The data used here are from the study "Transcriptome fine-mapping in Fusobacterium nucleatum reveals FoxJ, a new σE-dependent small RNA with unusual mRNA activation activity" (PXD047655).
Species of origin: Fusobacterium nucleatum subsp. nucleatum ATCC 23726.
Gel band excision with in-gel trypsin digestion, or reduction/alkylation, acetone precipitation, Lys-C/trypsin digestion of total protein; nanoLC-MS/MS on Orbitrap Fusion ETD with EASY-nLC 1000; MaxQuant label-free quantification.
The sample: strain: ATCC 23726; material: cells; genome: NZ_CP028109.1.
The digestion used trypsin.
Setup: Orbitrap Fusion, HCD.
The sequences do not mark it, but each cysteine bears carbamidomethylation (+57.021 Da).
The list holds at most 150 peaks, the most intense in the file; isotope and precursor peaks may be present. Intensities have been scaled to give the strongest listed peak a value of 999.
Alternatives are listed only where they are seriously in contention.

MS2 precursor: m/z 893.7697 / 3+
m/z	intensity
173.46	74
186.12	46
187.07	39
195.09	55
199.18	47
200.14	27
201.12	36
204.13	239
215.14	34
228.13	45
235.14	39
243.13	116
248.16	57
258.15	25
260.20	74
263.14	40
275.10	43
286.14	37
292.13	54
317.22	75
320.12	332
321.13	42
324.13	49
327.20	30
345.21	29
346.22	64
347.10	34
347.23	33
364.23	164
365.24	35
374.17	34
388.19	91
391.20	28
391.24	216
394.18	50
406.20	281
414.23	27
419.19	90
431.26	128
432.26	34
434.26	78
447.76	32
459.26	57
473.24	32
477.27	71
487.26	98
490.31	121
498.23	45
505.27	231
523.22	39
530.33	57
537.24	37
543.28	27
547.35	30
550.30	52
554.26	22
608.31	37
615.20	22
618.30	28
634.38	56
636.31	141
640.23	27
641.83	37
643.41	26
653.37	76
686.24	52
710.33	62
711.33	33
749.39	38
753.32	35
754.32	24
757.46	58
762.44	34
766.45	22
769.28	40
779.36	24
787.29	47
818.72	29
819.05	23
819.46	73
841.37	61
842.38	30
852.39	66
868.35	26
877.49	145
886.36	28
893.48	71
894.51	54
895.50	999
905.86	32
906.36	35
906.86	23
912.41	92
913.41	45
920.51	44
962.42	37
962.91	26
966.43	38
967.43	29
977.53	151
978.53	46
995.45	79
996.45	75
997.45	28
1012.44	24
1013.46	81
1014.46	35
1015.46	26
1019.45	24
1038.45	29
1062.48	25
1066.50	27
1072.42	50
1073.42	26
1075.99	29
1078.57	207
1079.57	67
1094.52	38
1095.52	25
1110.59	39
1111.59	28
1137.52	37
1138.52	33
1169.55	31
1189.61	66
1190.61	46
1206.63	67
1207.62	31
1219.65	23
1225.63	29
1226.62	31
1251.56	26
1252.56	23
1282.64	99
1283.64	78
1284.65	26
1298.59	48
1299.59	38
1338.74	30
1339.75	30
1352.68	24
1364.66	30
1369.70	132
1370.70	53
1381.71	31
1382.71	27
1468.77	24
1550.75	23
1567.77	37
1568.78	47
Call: LIHGECMATVGEVGN(+0.98)SEHNLVNIGK [0.50] / LIHGECMATVGEVGN(+0.98)SEHNLVNLGK [0.50]
The sequence fits with Ile and with Leu.
Observed mass: 2678.287 Da
Identified fragments (first sequence): y_2-H2O = 186.12 | a_2 = 199.18 | y_2 = 204.13 | int(TVG) = 258.15 | int(VGE) = 286.14 | y_3 = 317.22 | int(HGE) = 324.13 | int(NLV) = 327.20 | b_3-H2O = 346.22 | int(GEC) = 347.10 | b_3-H2O M+1 = 347.23 | b_3 = 364.23 | b_3 M+1 = 365.24 | y_4-NH3 = 414.23 | y_4 = 431.26 | y_4 M+1 = 432.26 | y_8(2+) = 447.76 | b_9-H2O(2+) = 498.23 | y_5 = 530.33 | b_5 = 550.30 | y_12(2+) = 641.83 | y_6 = 643.41 | b_6 = 710.33 | b_6 M+1 = 711.33 | y_7 = 757.46 | b_7 = 841.37 | b_7 M+1 = 842.38 | y_8-NH3 = 877.49 | b_8 = 912.41 | b_8 M+1 = 913.41 | b_9-H2O = 995.45 | b_9-H2O M+1 = 996.45 | b_9-H2O M+2 = 997.45 | b_9 = 1013.46 | b_9 M+1 = 1014.46 | b_9 M+2 = 1015.46 | b_10-H2O = 1094.52 | b_10-H2O M+1 = 1095.52 | y_10 = 1110.59 | y_10 M+1 = 1111.59 | b_11 = 1169.55 | y_11 = 1225.63 | y_12 = 1282.64 | y_12 M+1 = 1283.64 | y_12 M+2 = 1284.65 | b_12 = 1298.59 | b_12 M+1 = 1299.59 | y_13 = 1381.71 | y_13 M+1 = 1382.71 | y_15-NH3 = 1550.75 | y_15 = 1567.77 | y_15 M+1 = 1568.78